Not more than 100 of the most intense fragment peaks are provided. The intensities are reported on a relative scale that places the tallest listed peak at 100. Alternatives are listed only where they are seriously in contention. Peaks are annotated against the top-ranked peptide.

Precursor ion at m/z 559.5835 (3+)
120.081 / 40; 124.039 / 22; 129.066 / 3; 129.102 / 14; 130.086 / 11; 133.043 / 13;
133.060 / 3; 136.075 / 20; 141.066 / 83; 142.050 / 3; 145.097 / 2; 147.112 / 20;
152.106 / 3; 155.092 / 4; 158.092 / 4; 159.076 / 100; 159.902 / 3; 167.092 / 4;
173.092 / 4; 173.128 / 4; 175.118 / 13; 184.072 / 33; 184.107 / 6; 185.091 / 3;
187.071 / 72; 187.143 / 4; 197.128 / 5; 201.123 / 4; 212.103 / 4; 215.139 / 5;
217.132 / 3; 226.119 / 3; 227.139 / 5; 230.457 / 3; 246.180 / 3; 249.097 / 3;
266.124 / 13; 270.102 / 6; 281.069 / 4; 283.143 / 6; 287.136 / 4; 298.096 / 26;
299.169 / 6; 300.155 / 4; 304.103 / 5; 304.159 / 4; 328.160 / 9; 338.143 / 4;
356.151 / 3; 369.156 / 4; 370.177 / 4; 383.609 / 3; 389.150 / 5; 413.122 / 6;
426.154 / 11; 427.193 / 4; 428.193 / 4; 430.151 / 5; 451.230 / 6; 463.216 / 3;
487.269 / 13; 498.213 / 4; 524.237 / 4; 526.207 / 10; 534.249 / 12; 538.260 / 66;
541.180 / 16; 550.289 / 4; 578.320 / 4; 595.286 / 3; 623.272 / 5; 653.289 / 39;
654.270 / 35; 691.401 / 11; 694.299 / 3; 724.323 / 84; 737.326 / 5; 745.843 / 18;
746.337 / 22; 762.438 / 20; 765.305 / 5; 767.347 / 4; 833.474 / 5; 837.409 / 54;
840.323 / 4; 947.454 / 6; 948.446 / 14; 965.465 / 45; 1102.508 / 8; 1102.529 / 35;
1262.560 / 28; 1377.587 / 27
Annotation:
ion	m/z
y2	304.159
y3	451.230
y3²⁺	226.119
y4	538.260
y5	653.289
y6	724.323
y7	837.409
y8	965.465
y9	1102.529
y10	1262.560
y11	1377.587
y12²⁺	745.843
b2	187.071
b3	300.155
b7	840.323
y2-NH3	287.136
y8-H2O	947.454
y8-NH3	948.446
y10-NH3²⁺	623.272
y12-NH3²⁺	737.326
a2	159.076
internal-HQ	266.124
internal-C[Carbamidomethyl]H-CO	270.102
internal-C[Carbamidomethyl]H	298.096
internal-LDC[Carbamidomethyl]	389.150
internal-DC[Carbamidomethyl]H	413.122
internal-C[Carbamidomethyl]HQ	426.154
internal-LDC[Carbamidomethyl]H	526.207
internal-DC[Carbamidomethyl]HQ	541.180
imm(F)	120.081
imm(C(cam))	133.043
Peptide: GELDC[Carbamidomethyl]HQLADSFRE - firm, 99%
PTMs: carbamidomethylation on C5
Formula: C69H105N21O26S
Calculated mass: 1675.7260 Da
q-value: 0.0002
From protein: Insulin-like growth factor-binding protein 4 (IGFBP4, P22692)
Position in protein: 245-258
Species: Homo sapiens
Stretches of unproven order: G1-E2, R13-E14

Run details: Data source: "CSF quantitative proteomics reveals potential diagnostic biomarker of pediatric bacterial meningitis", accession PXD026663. The sample under study is from Homo sapiens. Conditions of this sample: material: cerebrospinal fluid. Digested with trypsin. MS used: Q Exactive. Fragment m/z values are singly charged equivalents where a charge could be assigned, and as recorded otherwise.